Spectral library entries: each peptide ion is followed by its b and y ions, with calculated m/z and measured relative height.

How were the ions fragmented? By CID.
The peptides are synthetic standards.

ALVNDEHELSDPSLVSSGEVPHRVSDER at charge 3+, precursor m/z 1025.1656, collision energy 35
304.162 6 y_2
498.254 1 y_8(2+)
547.789 2 y_9(2+)
727.853 3 y_13(2+)
777.387 1 y_14(2+)
779.368 3 b_7
853.915 1 b_16(2+)
897.431 1 b_17(2+)
908.411 8 b_8
925.971 100 y_17(2+)
983.485 6 y_18(2+)
995.502 2 y_8
1083.543 12 y_20(2+)
1108.527 2 b_10
1148.064 9 y_21(2+)
1216.594 11 y_22(2+)
1223.613 25 y_10
1281.115 5 y_23(2+)
1338.628 3 y_24(2+)
1385.668 31 b_26(2+)
1395.650 4 y_25(2+)
1445.184 1 y_26(2+)
1450.189 2 b_27(2+)

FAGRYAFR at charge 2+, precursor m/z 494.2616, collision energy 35
175.119 78 y_1
216.621 7 b_4(2+)
219.113 23 b_2
276.134 8 b_3
322.187 15 y_2
333.672 2 b_6(2+)
356.698 5 y_5(2+)
385.209 26 y_6(2+)
393.224 39 y_3
420.727 22 y_7(2+)
432.235 46 b_4
556.288 82 y_4
595.299 12 b_5
666.336 34 b_6
712.389 3 y_5
769.410 5 y_6
813.404 100 b_7
840.448 3 y_7

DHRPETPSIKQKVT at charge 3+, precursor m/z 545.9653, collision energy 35
368.672 10 b_6(2+)
450.779 15 y_8(2+)
506.247 100 b_4
603.382 10 y_5
614.351 5 y_11(2+)
635.290 10 b_5
692.401 10 y_12(2+)
709.381 20 b_12(2+)
736.337 10 b_6
758.915 20 b_13(2+)

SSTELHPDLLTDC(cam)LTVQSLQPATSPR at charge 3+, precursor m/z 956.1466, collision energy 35
359.204 12 y_3
460.251 3 y_4
531.289 2 y_5
542.791 1 y_10(2+)
592.325 3 y_11(2+)
597.804 1 b_11(2+)
628.341 97 y_6
642.849 3 y_12(2+)
655.305 4 b_6
752.357 1 b_7
756.400 39 y_7
779.406 1 y_14(2+)
791.875 4 b_14(2+)
836.920 3 y_15(2+)
842.398 6 b_15(2+)
867.384 3 b_8
869.484 18 y_8
887.444 2 y_16(2+)
891.933 12 b_16(2+)
943.986 10 y_17(2+)
980.468 3 b_9
999.478 19 b_18(2+)
1000.528 6 y_18(2+)
1056.020 18 b_19(2+)
1058.041 2 y_19(2+)
1084.575 23 y_10
1093.552 8 b_10
1106.568 4 y_20(2+)
1120.049 100 b_20(2+)
1168.576 3 b_21(2+)
1175.097 1 y_21(2+)
1183.643 4 y_11
1194.600 4 b_11
1204.094 3 b_22(2+)
1231.639 3 y_22(2+)
1254.618 29 b_23(2+)
1284.691 4 y_12
1296.160 3 y_23(2+)
1298.134 11 b_24(2+)
1309.627 2 b_12
1582.742 3 b_14
1683.789 1 b_15
1782.858 4 b_16

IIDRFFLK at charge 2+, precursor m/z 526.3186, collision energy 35
227.175 7 b_2
260.197 12 y_2
342.202 9 b_3
355.721 18 y_5(2+)
396.724 2 b_6(2+)
407.265 5 y_3
413.235 7 y_6(2+)
453.266 2 b_7(2+)
469.777 28 y_7(2+)
498.303 100 b_4
554.334 4 y_4
645.372 8 b_5
710.435 21 y_5
792.440 57 b_6
825.462 45 y_6
905.524 98 b_7
938.546 9 y_7

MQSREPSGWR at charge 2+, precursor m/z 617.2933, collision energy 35
175.119 3 y_1
260.106 6 b_2
347.138 3 b_3
361.198 3 y_2
408.687 1 b_7(2+)
418.220 6 y_3
444.228 4 y_7(2+)
487.744 7 y_8(2+)
503.239 17 b_4
505.252 2 y_4
530.237 6 b_9(2+)
551.773 5 y_9(2+)
602.305 100 y_5
632.282 40 b_5
729.335 1 b_6
731.347 21 y_6
816.367 5 b_7
873.388 12 b_8
974.480 2 y_8
1059.468 27 b_9

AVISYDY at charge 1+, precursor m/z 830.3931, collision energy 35
284.197 10 b_3
297.108 15 y_2
371.229 14 b_4
460.171 10 y_3
534.292 26 b_5
547.203 37 y_4
649.319 100 b_6
660.288 52 y_5